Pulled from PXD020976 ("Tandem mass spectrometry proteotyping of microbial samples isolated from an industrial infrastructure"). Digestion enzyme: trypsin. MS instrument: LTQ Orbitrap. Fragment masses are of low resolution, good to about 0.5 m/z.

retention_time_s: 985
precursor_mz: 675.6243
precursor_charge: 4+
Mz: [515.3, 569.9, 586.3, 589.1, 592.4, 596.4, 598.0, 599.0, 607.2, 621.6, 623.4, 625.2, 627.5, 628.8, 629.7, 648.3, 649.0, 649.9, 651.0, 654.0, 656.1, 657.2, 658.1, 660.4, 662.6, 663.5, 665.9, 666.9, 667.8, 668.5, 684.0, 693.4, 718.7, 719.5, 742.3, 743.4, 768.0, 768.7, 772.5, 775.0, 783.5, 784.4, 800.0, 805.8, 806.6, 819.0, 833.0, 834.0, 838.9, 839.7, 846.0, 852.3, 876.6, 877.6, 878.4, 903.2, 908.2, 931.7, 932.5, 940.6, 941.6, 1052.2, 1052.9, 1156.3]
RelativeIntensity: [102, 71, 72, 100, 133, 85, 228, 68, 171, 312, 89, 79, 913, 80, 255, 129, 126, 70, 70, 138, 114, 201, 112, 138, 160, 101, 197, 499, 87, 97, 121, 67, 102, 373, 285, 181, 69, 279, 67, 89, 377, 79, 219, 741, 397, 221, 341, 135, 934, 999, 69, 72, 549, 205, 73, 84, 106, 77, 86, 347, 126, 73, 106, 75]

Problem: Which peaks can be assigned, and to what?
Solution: 838.9 is y23^3, 805.8 is y22^3, 621.6 is y16^3, 589.1 is b12^2, 623.4 is y5, 931.7 is y16^2, 1052.2 is y19^2, 846.0 is b16^2, 772.5 is b15^2

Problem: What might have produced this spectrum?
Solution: GQVLAKPGSIKPHTEFTGEVYILSK
Assignment confidence: high
Also possible: none in contention

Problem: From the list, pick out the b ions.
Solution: b12, b15 and b16.

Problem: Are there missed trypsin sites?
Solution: No missed cleavages.

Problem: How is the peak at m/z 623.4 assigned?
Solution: Identity of m/z 623.4: y5 - the last 5 residues (YILSK), charge 1+.

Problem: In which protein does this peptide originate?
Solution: Elongation factor Tu (tuf, A0A2N4TKI1, Ralstonia pickettii), residues 298 to 322.